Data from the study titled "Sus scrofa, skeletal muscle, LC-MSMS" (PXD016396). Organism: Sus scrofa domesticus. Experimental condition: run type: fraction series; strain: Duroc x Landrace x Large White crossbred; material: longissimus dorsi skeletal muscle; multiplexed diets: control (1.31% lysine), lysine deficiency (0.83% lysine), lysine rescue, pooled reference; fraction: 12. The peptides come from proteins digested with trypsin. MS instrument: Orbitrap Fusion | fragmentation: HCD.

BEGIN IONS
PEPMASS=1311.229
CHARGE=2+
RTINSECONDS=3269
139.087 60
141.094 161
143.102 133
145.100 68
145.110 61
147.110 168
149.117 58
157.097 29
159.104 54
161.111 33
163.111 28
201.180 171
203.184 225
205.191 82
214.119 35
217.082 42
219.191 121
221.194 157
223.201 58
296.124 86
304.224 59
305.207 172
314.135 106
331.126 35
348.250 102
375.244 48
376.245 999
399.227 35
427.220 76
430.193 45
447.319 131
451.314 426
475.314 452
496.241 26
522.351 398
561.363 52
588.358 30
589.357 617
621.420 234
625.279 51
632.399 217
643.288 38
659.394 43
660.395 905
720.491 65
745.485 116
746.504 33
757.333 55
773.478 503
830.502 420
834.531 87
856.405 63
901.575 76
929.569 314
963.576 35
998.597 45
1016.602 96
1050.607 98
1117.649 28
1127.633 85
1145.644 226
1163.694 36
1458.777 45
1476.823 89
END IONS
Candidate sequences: {"(itraq8)-AVNAIGVSEPSEISENVVAK(itraq8)": "99%"}
PTMs: an iTRAQ 8-plex tag on the N-terminus and an iTRAQ 8-plex tag on K20
Calculated mass: 2620.4533 Da
Explained intensity: 77%
Bond coverage: 17 of 19
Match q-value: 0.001
Precursor neutral mass: 2620.443 Da
Order not shown by the fragments: P10-E12
Fragment matches: 157.097 GV internal, 214.119 VN internal, 217.082 SE internal, 296.124 SEP-H2O internal, 314.135 SEP internal, 331.126 SEN internal, 348.250 a1, 376.245 b1, 427.220 PSEI internal, 430.193 SENV internal, 447.319 a2, 451.314 y1, 475.314 b2, 522.351 y2, 561.363 a3, 589.357 b3, 621.420 y3, 632.399 a4, 643.288 PSEISE internal, 660.395 b4, 720.491 y4, 745.485 a5, 773.478 b5, 830.502 b6, 834.531 y5, 901.575 a7, 929.569 b7, 963.576 y6, 998.597 b8-H2O, 1016.602 b8, 1050.607 y7, 1117.649 a9, 1127.633 b9-H2O, 1145.644 b9, 1163.694 y8, 1458.777 b12, 1476.823 y11